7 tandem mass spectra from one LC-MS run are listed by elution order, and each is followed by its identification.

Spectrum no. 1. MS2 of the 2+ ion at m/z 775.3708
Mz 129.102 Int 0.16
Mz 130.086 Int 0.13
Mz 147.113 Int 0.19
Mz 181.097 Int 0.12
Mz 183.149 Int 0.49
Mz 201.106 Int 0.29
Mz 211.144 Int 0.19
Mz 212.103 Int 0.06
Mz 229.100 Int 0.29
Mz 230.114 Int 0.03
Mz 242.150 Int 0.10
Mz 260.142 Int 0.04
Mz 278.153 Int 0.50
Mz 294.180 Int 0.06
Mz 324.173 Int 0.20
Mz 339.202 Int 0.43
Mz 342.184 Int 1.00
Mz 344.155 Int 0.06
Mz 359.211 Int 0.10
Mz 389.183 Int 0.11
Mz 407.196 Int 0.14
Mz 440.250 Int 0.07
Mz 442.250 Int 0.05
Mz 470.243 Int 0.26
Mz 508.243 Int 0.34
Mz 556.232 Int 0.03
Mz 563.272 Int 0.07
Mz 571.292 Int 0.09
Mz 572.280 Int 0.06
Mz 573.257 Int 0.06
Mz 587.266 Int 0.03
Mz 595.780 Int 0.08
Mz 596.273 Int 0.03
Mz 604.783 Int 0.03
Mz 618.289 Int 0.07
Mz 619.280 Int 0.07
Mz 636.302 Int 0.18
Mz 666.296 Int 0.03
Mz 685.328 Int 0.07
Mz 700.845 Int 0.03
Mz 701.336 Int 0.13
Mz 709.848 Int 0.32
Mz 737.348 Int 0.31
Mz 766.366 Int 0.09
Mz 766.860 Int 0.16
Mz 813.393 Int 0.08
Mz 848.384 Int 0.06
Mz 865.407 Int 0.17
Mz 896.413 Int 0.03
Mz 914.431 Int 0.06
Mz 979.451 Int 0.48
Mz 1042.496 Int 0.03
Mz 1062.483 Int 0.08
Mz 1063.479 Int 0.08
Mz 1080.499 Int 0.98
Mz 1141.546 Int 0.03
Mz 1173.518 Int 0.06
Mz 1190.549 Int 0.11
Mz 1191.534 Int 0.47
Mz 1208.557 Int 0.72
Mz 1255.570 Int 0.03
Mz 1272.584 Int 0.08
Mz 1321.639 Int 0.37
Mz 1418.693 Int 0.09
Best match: MPIQTNQTQTEMK (prob. 0.99)
Molecular formula: C63H108N18O23S2
Monoisotopic mass: 1548.7276 Da
Peak identities:
- 129.10: y_1-18
- 130.09: y_1-17
- 147.11: y_1
- 183.15: int. PI-28
- 201.11: a_2
- 211.14: int. PI
- 212.10: int. QT-18
- 229.10: b_2
- 230.11: int. QT
- 242.15: int. IQ
- 260.14: y_2-18
- 278.15: y_2
- 324.17: b_3-18
- 339.20: int. PIQ
- 342.18: b_3
- 344.16: int. QTN
- 389.18: y_3-18
- 407.20: y_3
- 440.25: int. PIQT
- 442.25: a_4
- 470.24: b_4
- 508.24: y_4
- 571.29: b_5
- 595.78: y_10-18^2
- 596.27: y_10-17^2
- 604.78: y_10^2
- 618.29: y_5-18
- 619.28: y_5-17
- 636.30: y_5
- 685.33: b_6
- 700.85: y_12-18^2
- 701.34: y_12-17^2
- 709.85: y_12^2
- 737.35: y_6
- 766.37: prec-18^2
- 766.86: prec-17^2
- 813.39: b_7
- 848.38: y_7-17
- 865.41: y_7
- 914.43: b_8
- 979.45: y_8
- 1042.50: b_9
- 1062.48: y_9-18
- 1063.48: y_9-17
- 1080.50: y_9
- 1190.55: y_10-18
- 1191.53: y_10-17
- 1208.56: y_10
- 1255.57: b_11-17
- 1272.58: b_11
- 1321.64: y_11
- 1418.69: y_12

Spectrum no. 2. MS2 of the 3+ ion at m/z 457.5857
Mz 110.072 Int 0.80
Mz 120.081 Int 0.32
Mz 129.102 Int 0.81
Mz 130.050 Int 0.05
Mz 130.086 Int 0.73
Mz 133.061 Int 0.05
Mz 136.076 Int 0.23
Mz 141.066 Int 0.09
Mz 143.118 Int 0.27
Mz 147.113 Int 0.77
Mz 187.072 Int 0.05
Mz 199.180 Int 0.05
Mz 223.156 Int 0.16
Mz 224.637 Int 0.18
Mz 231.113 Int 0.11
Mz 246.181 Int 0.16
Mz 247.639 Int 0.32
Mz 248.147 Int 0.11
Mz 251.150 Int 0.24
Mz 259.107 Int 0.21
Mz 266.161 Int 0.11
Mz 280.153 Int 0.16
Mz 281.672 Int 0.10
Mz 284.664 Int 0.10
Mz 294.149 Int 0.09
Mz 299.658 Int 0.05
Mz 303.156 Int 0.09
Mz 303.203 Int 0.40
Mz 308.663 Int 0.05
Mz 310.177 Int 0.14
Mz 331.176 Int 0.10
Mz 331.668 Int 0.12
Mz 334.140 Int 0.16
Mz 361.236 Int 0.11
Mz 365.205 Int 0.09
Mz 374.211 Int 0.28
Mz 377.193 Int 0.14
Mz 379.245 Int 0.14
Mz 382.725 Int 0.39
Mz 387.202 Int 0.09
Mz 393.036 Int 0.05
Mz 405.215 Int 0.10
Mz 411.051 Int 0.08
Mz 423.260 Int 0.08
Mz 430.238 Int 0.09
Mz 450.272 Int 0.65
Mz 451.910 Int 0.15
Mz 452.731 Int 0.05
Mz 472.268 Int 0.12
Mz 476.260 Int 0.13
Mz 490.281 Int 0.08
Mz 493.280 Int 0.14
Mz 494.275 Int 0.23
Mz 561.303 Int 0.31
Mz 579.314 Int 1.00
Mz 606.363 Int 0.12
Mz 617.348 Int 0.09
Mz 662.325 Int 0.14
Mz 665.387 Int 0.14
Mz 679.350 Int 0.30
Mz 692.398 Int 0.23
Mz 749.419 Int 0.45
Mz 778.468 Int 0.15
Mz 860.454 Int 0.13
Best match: HKLDQGIEFGVK (prob. 0.99)
Molecular formula: C62H99N17O18
Monoisotopic mass: 1369.7354 Da
Peak identities:
- 110.07: H immonium
- 120.08: F immonium
- 129.10: y_1-18
- 130.09: y_1-17
- 147.11: y_1
- 246.18: y_2
- 247.64: b_4^2
- 266.16: b_2
- 303.16: b_5-17^2
- 303.20: y_3
- 331.18: b_6-18^2
- 331.67: b_6-17^2
- 334.14: int. EFG
- 361.24: b_3-18
- 379.25: b_3
- 430.24: y_8-18^2
- 450.27: y_4
- 451.91: prec-17^3
- 452.73: b_8-17^2
- 476.26: b_4-18
- 494.28: b_4
- 561.30: y_5-18
- 579.31: y_5
- 617.35: y_11^2
- 662.33: b_6-17
- 679.35: b_6
- 692.40: y_6
- 749.42: y_7
- 860.45: y_8-17
Further peaks fit a co-eluting peptide: HLIELYK, charge 2, m/z 458.27; its peaks: b_2 251.15, y_2 310.18, y_3 423.26, b_4 493.28, b_5 606.36, y_5 665.39, y_6 778.47

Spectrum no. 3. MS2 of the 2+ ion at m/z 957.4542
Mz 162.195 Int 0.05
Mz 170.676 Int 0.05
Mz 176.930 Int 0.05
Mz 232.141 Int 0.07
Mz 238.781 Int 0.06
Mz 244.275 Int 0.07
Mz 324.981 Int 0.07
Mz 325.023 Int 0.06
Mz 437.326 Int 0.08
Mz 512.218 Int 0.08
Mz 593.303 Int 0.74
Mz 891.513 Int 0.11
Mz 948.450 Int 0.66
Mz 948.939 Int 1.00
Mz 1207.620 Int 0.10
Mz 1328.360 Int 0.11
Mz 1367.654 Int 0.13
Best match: QPASYC(cam)GC(cam)VGLKPTYGR (prob. 0.90)
Molecular formula: C82H128N24O25S2
Monoisotopic mass: 1912.8924 Da
Organism: Helicobacter pylori
Peak identities:
- 232.14: y_2
- 593.30: y_5
- 891.51: y_8
- 948.45: prec-18^2
- 948.94: prec-17^2
- 1207.62: y_11
- 1367.65: y_12

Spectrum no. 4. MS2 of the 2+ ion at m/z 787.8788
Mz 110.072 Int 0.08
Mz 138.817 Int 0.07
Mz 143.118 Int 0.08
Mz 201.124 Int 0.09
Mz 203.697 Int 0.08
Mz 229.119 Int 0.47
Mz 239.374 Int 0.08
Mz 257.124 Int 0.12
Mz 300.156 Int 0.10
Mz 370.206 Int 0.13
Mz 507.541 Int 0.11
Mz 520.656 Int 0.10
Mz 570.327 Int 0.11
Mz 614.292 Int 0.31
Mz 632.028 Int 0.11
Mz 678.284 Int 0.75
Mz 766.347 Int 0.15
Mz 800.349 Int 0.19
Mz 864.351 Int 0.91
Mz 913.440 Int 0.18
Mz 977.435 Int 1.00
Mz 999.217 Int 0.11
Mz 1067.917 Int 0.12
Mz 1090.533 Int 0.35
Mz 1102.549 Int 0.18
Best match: VEAGQIIADGPSM(ox)DR (prob. 0.90)
Molecular formula: C64H107N19O25S
Monoisotopic mass: 1573.7406 Da
Organism: Helicobacter pylori
Peak identities:
- 201.12: a_2
- 229.12: b_2
- 257.12: int. AGQ
- 300.16: b_3
- 370.21: int. AGQI
- 614.29: y_6-64
- 678.28: y_6
- 800.35: y_8-64
- 864.35: y_8
- 913.44: y_9-64
- 977.44: y_9

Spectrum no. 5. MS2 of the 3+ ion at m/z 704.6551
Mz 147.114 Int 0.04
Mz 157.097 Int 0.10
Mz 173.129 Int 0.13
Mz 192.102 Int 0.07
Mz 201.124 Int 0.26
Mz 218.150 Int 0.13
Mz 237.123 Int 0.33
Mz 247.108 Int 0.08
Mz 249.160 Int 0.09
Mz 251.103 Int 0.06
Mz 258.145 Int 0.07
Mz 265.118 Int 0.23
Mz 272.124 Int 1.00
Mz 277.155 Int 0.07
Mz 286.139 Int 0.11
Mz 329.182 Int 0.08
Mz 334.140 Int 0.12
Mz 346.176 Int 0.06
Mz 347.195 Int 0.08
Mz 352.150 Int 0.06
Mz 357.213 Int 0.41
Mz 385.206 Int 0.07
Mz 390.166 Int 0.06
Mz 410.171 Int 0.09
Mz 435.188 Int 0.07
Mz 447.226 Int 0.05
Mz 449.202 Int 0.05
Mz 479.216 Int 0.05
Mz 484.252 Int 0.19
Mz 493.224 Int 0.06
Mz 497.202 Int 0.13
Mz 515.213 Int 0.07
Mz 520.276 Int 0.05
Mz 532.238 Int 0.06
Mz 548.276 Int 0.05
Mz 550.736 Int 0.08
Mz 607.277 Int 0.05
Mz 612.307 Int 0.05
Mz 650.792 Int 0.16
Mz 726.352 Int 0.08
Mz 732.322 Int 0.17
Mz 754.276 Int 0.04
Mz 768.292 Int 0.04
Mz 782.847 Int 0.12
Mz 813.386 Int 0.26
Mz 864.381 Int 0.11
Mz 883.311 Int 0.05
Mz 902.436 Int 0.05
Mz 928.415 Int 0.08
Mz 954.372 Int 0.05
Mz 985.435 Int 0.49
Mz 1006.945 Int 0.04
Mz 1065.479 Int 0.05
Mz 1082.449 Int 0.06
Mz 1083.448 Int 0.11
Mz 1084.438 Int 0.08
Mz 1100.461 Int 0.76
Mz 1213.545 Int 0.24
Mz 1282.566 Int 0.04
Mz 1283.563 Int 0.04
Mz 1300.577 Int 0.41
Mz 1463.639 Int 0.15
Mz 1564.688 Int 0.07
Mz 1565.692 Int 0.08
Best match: VGDIYTYSIDGDSNQHEAK (prob. 0.99)
Molecular formula: C90H134N24O35
Monoisotopic mass: 2110.9443 Da
Organism: Helicobacter pylori
Peak identities:
- 147.11: y_1
- 157.10: b_2
- 201.12: y_2-17
- 218.15: y_2
- 237.12: int. YT-28
- 247.11: int. YT-18
- 249.16: int. IY-28
- 251.10: int. YS
- 265.12: int. YT
- 272.12: b_3
- 277.16: int. IY
- 286.14: int. GDI
- 329.18: y_3-18
- 334.14: int. TYS-18
- 347.20: y_3
- 352.15: int. TYS
- 357.21: a_4
- 385.21: b_4
- 449.20: int. GDIY
- 479.22: int. YSID
- 484.25: y_4
- 493.22: y_9^2
- 515.21: int. YTYS
- 520.28: a_5
- 548.28: b_5
- 550.74: y_10^2
- 607.28: y_11^2
- 612.31: y_5
- 650.79: y_12^2
- 726.35: y_6
- 732.32: y_13^2
- 782.85: y_14^2
- 813.39: y_7
- 864.38: y_15^2
- 928.42: y_8
- 985.44: y_9
- 1006.95: y_18^2
- 1082.45: y_10-18
- 1100.46: y_10
- 1213.55: y_11
- 1282.57: y_12-18
- 1283.56: y_12-18 13C
- 1300.58: y_12
- 1463.64: y_13
- 1564.69: y_14
- 1565.69: y_14 13C

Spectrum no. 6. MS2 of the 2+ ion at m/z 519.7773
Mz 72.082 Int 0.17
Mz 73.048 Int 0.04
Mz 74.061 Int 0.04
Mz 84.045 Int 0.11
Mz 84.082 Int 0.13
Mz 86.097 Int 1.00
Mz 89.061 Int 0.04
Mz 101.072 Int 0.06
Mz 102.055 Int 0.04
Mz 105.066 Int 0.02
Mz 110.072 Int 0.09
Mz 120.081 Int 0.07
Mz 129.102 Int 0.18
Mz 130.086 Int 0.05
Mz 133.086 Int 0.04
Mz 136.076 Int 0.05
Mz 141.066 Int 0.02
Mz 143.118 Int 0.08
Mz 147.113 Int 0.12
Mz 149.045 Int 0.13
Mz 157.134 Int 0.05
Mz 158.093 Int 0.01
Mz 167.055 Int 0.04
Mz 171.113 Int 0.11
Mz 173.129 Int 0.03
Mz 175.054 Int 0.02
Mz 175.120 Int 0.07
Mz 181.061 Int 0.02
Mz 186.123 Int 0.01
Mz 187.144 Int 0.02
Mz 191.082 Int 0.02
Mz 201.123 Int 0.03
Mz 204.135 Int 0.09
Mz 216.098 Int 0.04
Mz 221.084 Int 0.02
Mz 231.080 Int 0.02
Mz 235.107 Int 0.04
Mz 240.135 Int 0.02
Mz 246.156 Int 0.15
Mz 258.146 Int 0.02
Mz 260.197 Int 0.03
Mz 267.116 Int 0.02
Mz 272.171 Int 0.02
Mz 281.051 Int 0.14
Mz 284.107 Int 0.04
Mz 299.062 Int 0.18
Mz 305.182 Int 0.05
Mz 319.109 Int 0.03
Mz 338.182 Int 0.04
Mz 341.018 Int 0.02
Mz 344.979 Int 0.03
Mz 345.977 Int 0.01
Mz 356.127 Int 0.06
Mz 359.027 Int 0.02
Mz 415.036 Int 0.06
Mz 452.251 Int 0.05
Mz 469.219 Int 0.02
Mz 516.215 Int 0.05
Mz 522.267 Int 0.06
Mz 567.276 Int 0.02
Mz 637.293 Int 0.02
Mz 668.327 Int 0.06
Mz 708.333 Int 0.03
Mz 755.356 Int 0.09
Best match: IGLSTDFTGK (prob. 0.99)
Molecular formula: C46H75N11O16
Monoisotopic mass: 1037.5393 Da
Peak identities:
- 74.06: T immonium
- 84.08: K-17 immonium
- 86.10: L/I immonium
- 120.08: F immonium
- 129.10: y_1-18
- 130.09: y_1-17
- 143.12: a_2
- 147.11: y_1
- 171.11: b_2
- 173.13: int. LS-28
- 186.12: y_2-18
- 201.12: int. LS
- 204.14: y_2
- 240.14: int. GLS-18
- 258.15: int. GLS
- 305.18: y_3
- 452.25: y_4
- 567.28: y_5
- 668.33: y_6
- 755.36: y_7

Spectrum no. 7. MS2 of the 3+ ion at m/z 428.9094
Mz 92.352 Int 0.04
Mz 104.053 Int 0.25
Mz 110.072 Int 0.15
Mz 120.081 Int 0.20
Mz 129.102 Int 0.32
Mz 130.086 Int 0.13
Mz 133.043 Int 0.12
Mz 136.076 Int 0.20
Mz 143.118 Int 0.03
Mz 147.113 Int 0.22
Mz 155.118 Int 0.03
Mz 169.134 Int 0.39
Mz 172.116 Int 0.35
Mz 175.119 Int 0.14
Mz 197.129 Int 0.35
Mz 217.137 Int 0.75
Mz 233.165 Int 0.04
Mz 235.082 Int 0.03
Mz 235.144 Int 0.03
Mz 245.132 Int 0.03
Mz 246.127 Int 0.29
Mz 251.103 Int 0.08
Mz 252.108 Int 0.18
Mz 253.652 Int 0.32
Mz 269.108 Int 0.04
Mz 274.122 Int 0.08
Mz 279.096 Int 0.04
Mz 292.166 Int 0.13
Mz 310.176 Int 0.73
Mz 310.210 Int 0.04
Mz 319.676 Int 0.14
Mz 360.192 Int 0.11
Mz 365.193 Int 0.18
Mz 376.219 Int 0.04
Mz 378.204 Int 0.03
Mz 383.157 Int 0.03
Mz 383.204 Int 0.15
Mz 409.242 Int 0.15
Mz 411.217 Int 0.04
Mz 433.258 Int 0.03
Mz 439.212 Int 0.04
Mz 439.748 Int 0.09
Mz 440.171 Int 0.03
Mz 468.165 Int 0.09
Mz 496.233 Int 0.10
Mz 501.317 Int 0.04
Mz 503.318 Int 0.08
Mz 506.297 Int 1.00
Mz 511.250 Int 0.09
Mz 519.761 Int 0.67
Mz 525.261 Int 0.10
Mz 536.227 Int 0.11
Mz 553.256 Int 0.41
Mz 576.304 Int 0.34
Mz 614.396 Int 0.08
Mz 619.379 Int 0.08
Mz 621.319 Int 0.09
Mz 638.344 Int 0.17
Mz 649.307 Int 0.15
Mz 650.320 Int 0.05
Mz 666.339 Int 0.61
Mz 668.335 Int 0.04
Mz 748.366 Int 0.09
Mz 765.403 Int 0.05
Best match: INHMGIIPVYK (prob. 0.99)
Molecular formula: C60H97N15O14S
Monoisotopic mass: 1283.7060 Da
Organism: Helicobacter pylori
Peak identities:
- 104.05: M immonium
- 110.07: H immonium
- 129.10: y_1-18
- 130.09: y_1-17
- 136.08: Y immonium
- 147.11: y_1
- 169.13: int. PV-28
- 197.13: int. PV
- 252.11: int. NH
- 253.65: y_4^2
- 269.11: int. HM
- 292.17: y_2-18
- 310.18: y_2
- 310.21: int. IPV
- 360.19: int. PVY
- 365.19: b_3
- 409.24: y_3
- 439.21: int. HMGI
- 440.17: int. NHMG
- 496.23: b_4
- 506.30: y_4
- 525.26: a_5
- 536.23: b_5-17
- 553.26: b_5
- 619.38: y_5
- 638.34: a_6
- 649.31: b_6-17
- 666.34: b_6

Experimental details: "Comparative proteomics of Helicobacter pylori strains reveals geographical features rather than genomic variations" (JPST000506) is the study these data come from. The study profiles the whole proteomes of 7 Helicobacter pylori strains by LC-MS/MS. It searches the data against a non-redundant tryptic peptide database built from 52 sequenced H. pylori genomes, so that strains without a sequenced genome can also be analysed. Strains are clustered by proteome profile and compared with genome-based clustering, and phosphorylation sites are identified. Experimental condition: organism: Helicobacter pylori. Protein cleavage by trypsin.